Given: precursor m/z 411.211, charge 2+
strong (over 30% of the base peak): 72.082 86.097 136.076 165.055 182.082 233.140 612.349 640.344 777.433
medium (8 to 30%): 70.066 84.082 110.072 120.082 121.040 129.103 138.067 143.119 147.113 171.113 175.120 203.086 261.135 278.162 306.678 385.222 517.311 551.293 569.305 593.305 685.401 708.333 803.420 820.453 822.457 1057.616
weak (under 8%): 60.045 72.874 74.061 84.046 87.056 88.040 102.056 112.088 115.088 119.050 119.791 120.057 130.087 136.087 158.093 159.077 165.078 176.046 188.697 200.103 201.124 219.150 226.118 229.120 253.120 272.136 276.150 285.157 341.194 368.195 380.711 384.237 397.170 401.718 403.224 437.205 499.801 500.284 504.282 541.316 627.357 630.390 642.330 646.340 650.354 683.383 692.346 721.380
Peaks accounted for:
Imm-S	60.05
Imm-P	70.07
Imm-L/I	86.10
Imm-D	88.04
Imm-R-17	112.09
Imm-Y	136.08
y(1)	182.08
a(2)	201.12
b(2)	229.12
y(2)	253.12
b(5)-18^2	276.15
b(5)^2	285.16
internal-RPS	341.19
b(3)-17	368.20
b(3)	385.22
y(4)	437.21
b(5)-18	551.29
b(5)	569.31
y(5)	593.31
a(6)	612.35
b(6)	640.34
y(6)	708.33
Rank 1: LDRPSAY [strong]
Modifications: none; Chemical formula: C36H56N10O12; Theoretical neutral mass: 820.4079 Da; Protein match: Nuclear cap-binding protein subunit 2 (SMACR_05283, A0A8S8ZN74); Protein positions: 13-19; Organism: Sordaria macrospora; Cleavage: one end was not made by the enzyme; Order taken from the database: P4-S5

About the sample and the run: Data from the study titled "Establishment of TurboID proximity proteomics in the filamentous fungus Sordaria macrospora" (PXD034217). Species of origin: Sordaria macrospora. Conditions of this sample: material: mycelium; medium: Sordaria Westergaard's medium with 50 nM biotin and 40 mg/L arginine; time: 4 days growth; treatment: biotin boost 10 µM, 30 min; extract: biotin affinity purification (Strep-Tactin). The protein sample was treated with trypsin for digestion. Acquisition was done on Q Exactive HF. Fragments with a clear isotope pattern were recalculated as singly charged ions.